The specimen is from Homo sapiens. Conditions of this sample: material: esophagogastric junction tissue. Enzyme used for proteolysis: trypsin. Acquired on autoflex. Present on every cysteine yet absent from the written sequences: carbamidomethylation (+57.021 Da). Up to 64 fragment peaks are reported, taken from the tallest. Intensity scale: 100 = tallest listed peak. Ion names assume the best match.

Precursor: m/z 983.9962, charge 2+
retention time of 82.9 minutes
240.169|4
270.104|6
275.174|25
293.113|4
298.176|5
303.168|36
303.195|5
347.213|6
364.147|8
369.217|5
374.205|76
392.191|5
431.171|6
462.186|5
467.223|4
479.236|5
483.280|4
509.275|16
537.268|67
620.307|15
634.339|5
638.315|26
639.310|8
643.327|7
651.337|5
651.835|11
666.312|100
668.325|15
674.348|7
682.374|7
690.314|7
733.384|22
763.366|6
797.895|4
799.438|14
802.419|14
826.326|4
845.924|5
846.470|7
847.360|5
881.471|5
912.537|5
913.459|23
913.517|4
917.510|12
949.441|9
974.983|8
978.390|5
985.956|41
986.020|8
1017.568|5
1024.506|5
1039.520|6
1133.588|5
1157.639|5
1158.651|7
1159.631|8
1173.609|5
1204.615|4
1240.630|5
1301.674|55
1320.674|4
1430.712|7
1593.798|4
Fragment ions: 392.191 y3 +NMK | 620.307 y5 +LD | 733.384 y6 +L | 846.470 y7 +L | 917.510 y8 +A | 1133.588 y10 +DT | 1204.615 y11 +A | 1301.674 y12 +P | 651.337 y12++ | 1430.712 y13 +E | 1593.798 y14 +Y | 303.168 b2 +[Delta:H(2)C(2)]-LY | 374.205 b3 +A | 537.268 b4 +Y | 666.312 b5 +E | 763.366 b6 +P | 949.441 b8 +AD | 275.174 a2 | 509.275 a4 | 638.315 a5 | 974.983 precursor-H2O++ | 293.113 YE internal | 364.147 AYE internal
Peptide matches:
- [Delta:H(2)C(2)]-LYAYEPADTALLLDNMK: 0.90
Calculated monoisotopic mass: 1965.9758 Da; Error: +1.1 ppm; Share of listed intensity explained: 63%; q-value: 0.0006; Protein: Anterior gradient protein 2 homolog (AGR2, O95994); Measured neutral mass: 1965.978 Da; Residues whose order the peaks leave open: L1-Y2, L13-D14, N15-K17